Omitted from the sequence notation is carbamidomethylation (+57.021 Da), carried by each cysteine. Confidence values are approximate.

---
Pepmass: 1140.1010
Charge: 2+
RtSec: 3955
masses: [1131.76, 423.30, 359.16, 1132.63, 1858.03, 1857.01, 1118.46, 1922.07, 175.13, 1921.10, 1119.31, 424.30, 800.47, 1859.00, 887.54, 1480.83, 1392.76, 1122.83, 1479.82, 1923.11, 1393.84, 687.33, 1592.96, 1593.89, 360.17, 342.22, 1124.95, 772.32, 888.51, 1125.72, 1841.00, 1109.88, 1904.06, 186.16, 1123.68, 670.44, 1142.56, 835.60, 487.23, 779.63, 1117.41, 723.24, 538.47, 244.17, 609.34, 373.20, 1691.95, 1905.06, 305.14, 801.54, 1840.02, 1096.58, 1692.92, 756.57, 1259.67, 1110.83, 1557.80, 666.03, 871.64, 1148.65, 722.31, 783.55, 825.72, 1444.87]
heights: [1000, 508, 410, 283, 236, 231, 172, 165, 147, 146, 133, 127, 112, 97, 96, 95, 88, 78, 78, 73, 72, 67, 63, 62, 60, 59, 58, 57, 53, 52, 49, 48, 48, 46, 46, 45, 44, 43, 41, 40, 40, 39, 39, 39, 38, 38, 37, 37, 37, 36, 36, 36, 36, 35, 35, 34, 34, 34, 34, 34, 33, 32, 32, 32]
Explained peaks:
175.13 y1
244.17 b2
305.14 y2-NH3
342.22 b3-NH3
359.16 b3
360.17 b3 isotope
423.30 y3
424.30 y3 isotope
487.23 b4
538.47 y4
609.34 y5
670.44 b6-NH3
687.33 b6
722.31 y6
783.55 b7-NH3
800.47 b7
801.54 b7 isotope
835.60 y7
887.54 b8
888.51 b8 isotope
1148.65 y10
1259.67 b11
1392.76 y12
1393.84 y12 isotope
1444.87 b13
1479.82 y13
1557.80 b14
1592.96 y14
1593.89 y14 isotope
1691.95 y15
1692.92 y15 isotope
1840.02 b17-NH3
1841.00 b17-NH3 isotope
1857.01 b17
1858.03 b17 isotope
1904.06 y17-NH3
1905.06 y17-NH3 isotope
1921.10 y17
1922.07 y17 isotope
Peptide: RSDQTVISPFQANLIADTFR
ID confidence: 99%
Precursor error: +7.4 ppm | Bond coverage: 15 of 19 | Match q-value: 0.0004 | Protein match: RNA-editing substrate-binding complex 8 protein HEAT repeats domain-containing protein (Tb10.6k15.0150, Q389W4) | Measured neutral mass: 2278.187 Da | Order not fixed by the main ion series: R1-S2, P9-F10, A12-N13, T18-F19

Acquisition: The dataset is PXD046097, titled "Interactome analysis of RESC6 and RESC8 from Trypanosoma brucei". This one is from Trypanosoma brucei. The sample: strain: procyclic form 29-13; material: mitochondrial extract; extract: streptavidin pulldown of biotinylated proteins; genotype: RESC8-TurboID, RESC14 RNAi. Protease used: trypsin. Setup: Orbitrap Fusion Lumos, HCD. The fragment scans are low resolution (about ±0.5 m/z).